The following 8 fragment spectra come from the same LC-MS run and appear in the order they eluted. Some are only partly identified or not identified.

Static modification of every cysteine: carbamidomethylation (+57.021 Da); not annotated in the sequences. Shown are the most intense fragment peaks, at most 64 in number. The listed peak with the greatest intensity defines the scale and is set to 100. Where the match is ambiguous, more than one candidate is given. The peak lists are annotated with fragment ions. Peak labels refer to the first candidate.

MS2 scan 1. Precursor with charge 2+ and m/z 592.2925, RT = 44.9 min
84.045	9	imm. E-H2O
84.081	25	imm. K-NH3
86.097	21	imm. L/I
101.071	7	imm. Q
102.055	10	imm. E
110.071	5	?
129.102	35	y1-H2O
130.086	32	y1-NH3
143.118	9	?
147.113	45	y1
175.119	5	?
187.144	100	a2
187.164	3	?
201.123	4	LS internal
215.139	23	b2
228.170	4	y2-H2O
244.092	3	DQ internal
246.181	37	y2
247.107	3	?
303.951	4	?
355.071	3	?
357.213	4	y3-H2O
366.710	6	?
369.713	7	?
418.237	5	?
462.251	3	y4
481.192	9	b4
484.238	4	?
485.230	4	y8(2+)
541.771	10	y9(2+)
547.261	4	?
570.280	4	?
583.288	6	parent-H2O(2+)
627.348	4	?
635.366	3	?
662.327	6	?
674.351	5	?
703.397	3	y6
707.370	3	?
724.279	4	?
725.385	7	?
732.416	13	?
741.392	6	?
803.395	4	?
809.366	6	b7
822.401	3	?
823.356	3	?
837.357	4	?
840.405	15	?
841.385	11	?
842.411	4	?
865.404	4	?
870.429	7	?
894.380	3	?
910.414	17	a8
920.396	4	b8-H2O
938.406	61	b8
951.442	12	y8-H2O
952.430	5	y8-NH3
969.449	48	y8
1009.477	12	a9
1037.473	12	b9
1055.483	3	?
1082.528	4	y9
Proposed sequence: TLEDQLSEVK with a sodium ion in place of a proton (+21.982 Da) (unlocalised) (probable, 90%)
From protein: Myosin-4 (Myh4, Q5SX39)

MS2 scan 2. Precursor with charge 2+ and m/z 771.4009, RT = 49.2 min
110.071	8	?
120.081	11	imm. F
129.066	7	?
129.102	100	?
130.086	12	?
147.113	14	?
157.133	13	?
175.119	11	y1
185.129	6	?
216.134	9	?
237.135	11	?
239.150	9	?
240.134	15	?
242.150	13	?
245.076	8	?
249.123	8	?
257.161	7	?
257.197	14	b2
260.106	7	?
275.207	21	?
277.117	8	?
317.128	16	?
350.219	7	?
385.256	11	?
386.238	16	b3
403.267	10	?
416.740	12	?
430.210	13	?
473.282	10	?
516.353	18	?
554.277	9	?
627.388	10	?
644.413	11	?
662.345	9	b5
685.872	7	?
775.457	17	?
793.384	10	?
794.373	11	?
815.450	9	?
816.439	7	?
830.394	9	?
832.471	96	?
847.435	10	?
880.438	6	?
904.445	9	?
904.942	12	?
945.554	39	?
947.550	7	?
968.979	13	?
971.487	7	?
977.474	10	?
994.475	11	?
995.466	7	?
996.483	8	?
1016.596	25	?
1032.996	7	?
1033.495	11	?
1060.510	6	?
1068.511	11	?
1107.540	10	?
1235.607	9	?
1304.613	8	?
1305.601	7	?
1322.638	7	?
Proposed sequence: KKEFEM[+15.9949]SQLQTR picked at isotope +1 (outside chance, 30%)

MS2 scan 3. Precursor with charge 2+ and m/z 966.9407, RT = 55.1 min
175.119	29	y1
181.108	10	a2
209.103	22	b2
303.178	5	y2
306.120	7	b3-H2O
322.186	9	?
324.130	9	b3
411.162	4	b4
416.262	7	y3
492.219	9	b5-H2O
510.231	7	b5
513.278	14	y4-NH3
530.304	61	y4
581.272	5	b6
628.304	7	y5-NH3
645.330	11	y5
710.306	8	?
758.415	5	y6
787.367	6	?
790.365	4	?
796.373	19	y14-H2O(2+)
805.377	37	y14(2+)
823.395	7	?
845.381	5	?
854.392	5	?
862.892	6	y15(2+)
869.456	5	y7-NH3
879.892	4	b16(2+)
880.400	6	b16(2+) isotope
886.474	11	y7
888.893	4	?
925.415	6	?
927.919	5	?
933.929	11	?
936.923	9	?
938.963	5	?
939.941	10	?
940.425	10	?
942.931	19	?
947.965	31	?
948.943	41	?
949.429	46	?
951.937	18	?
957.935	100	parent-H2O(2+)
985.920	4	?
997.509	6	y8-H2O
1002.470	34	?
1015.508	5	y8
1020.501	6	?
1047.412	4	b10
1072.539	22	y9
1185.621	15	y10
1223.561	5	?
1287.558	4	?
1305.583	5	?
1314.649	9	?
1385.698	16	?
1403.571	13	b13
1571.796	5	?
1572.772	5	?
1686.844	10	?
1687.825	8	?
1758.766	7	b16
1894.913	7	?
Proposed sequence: HADSVAELGEQIDNLQR plus a calcium ion in place of two protons (+37.947 Da), site not determined (probable, 90%)

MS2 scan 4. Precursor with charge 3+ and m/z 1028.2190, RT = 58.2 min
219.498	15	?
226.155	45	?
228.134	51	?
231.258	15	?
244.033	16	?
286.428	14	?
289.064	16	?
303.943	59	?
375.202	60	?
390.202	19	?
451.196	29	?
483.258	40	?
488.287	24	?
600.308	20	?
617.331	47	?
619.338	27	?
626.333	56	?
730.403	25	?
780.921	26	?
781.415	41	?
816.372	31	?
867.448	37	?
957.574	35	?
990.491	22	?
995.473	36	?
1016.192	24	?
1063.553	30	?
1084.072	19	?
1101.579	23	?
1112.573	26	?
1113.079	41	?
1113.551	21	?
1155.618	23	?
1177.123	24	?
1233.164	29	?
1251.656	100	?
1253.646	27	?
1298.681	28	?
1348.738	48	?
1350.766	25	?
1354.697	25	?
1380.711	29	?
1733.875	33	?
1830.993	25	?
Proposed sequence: no peptide assigned

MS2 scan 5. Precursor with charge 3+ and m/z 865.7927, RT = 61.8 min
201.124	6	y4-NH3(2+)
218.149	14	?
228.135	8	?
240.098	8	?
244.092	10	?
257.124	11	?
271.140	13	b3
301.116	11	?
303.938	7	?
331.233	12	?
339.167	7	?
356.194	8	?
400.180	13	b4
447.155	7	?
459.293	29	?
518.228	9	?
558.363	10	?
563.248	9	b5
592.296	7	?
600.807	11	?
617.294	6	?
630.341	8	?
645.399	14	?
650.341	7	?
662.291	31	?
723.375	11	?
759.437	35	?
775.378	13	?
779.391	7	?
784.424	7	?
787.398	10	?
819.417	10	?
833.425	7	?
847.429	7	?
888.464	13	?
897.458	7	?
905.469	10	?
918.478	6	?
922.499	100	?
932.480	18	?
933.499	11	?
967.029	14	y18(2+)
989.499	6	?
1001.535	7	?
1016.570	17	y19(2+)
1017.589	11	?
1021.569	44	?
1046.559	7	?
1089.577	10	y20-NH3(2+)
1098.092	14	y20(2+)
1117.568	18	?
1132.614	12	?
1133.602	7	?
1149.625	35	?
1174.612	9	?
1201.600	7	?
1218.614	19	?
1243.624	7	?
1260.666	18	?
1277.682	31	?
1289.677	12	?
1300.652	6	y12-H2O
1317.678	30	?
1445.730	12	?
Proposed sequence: VGNEYVTKGQTVDQVHHAVNALSK picked at isotope +1 (uncertain, 45%)

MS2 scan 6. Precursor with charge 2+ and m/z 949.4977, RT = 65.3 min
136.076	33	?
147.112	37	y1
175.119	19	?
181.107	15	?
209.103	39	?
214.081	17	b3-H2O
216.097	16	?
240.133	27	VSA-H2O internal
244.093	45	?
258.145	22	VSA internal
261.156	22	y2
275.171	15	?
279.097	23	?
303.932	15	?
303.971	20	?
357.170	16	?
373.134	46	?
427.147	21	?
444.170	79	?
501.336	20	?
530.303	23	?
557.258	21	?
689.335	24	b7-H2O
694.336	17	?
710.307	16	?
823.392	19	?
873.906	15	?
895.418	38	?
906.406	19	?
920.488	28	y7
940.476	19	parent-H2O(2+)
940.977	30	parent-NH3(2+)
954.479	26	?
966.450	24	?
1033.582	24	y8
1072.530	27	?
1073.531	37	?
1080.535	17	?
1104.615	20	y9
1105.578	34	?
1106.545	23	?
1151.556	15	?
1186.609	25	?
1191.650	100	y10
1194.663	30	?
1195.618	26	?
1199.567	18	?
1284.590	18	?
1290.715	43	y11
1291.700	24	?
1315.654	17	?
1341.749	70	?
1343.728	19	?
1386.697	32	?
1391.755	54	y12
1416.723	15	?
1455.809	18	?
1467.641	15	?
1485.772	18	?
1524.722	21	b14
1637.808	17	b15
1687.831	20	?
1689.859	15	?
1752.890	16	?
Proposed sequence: GSSFQTVSALFRENLNK (probable, 90%)
Formula: C83H132N24O27
Likely interfering peptide: NEEAIFDSSKYIILQK [z=2] - 244.093 -> b2, 275.171 -> y2, 373.134 -> b3, 444.170 -> b4, 501.336 -> y4, 557.258 -> b5, 1194.663 -> y10

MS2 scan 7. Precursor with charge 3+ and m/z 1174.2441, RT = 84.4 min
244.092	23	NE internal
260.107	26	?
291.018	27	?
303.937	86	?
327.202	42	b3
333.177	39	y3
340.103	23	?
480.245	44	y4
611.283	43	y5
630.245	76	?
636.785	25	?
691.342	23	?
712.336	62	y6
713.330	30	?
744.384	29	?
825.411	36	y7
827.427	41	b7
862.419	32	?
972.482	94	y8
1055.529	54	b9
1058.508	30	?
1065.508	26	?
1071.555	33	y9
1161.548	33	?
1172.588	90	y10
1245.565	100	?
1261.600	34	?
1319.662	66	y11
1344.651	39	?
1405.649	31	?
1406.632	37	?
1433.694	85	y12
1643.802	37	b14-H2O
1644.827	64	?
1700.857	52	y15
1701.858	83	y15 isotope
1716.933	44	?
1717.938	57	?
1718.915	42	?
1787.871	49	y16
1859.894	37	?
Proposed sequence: LNVKNEELDAM[+15.9949]MKEASGPINFTVFLTMFGEK picked at isotope +1 (uncertain, 50%); or LNVKNEELDAMM[+15.9949]KEASGPINFTVFLTMFGEK picked at isotope +1 (uncertain, 40%)
Positional isomers that this scan does not fully resolve.

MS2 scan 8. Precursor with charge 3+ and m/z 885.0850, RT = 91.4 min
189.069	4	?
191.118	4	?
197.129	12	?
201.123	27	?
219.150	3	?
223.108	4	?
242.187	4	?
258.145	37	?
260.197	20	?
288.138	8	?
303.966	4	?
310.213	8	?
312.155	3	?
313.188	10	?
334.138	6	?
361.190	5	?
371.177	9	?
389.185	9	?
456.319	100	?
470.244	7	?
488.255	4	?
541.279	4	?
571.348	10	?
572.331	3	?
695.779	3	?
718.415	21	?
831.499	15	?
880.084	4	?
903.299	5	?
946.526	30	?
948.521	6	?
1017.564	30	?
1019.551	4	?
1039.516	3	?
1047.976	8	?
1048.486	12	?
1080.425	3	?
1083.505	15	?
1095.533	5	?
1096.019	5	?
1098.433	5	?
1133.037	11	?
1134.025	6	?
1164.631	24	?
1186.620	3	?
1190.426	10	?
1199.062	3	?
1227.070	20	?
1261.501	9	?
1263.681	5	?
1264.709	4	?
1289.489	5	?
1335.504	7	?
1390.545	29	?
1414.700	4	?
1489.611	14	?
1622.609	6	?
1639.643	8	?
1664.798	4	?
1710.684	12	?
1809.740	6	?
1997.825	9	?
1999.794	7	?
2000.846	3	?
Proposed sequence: no reliable match

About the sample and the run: The analysed material came from Mus musculus. Digestion: trypsin. Measured on Q Exactive HF (HCD).